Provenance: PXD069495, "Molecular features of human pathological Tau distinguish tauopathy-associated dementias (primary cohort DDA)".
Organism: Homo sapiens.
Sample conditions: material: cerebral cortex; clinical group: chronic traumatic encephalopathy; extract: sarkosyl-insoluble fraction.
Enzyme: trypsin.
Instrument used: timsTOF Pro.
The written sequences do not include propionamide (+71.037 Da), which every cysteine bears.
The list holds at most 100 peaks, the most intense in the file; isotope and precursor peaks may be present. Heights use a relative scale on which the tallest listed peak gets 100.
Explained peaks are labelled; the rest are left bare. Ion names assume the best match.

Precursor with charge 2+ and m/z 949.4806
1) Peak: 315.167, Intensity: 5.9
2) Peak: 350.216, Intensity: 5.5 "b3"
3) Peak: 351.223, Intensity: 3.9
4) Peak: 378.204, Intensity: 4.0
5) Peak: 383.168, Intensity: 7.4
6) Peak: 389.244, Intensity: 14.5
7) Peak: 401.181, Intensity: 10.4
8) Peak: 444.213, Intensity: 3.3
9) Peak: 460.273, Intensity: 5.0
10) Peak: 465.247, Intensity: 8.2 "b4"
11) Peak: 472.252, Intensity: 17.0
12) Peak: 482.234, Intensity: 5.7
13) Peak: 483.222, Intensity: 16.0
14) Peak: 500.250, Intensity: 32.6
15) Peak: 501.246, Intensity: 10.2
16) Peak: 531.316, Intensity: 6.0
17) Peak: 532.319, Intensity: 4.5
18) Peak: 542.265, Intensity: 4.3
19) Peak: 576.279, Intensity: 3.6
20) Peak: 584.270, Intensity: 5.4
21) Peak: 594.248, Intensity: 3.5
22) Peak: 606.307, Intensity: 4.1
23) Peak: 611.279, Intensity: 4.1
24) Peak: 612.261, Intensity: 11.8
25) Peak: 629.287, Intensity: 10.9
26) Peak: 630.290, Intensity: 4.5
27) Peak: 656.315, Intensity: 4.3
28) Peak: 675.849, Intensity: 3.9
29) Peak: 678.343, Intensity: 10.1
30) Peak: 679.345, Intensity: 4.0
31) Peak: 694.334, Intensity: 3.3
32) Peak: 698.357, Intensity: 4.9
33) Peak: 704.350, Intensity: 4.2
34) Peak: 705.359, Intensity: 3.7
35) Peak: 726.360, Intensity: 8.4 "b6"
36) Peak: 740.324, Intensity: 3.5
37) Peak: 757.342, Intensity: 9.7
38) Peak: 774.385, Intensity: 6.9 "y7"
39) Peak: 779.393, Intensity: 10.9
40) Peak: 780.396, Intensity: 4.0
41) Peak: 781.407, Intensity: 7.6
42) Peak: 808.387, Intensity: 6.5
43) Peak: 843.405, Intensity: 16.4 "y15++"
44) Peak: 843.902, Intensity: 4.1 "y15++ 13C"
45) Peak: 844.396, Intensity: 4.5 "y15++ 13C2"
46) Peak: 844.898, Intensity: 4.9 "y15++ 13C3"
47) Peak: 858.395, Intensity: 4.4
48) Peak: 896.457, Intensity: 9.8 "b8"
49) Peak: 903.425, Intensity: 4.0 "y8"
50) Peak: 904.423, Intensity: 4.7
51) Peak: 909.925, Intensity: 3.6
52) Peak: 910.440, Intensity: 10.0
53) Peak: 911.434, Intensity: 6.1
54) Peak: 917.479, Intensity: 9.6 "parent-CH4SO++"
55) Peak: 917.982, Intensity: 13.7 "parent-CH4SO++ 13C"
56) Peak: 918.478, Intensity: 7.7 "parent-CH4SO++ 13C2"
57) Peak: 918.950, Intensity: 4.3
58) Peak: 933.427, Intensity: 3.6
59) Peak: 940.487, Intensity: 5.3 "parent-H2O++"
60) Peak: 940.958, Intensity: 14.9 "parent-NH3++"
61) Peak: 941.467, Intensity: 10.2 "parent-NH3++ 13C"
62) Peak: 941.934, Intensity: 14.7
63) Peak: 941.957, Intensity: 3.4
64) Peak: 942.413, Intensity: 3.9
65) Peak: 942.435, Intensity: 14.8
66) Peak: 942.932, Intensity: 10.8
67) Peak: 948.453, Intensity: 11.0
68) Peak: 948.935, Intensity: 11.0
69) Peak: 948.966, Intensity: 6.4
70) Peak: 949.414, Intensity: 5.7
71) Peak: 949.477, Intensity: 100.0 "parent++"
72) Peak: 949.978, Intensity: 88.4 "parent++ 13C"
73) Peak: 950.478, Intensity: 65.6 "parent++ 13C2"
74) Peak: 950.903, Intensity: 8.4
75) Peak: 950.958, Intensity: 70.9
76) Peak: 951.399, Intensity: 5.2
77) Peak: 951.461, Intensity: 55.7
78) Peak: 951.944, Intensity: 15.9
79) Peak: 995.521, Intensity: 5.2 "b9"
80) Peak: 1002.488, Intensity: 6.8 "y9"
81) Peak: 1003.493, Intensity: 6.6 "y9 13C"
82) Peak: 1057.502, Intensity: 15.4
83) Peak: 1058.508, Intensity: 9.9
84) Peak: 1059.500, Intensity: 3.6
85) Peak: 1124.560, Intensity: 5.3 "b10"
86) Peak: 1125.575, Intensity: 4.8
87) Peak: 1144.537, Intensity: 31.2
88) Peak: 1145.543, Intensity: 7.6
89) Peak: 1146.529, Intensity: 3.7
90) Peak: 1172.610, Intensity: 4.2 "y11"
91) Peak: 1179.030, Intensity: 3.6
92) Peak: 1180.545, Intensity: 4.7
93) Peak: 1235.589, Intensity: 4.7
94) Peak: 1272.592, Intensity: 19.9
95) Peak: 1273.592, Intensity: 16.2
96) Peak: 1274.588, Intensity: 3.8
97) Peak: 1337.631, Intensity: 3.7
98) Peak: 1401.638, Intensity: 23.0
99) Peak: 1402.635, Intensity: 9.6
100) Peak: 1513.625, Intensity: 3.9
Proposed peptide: VIHDNFGIVEGLM[Oxidation]TTVH (firm)
Chemical formula: C84H132N22O26S | Calculated mass: 1896.9404 Da | Mass error: +3.3 ppm | Protein's organism: Homo sapiens | Precursor neutral mass: 1896.947 Da | Peptide ends: one end was not made by the enzyme | Order not shown by the fragments: V1-I2, N5-F6, G7-I8, G11-H17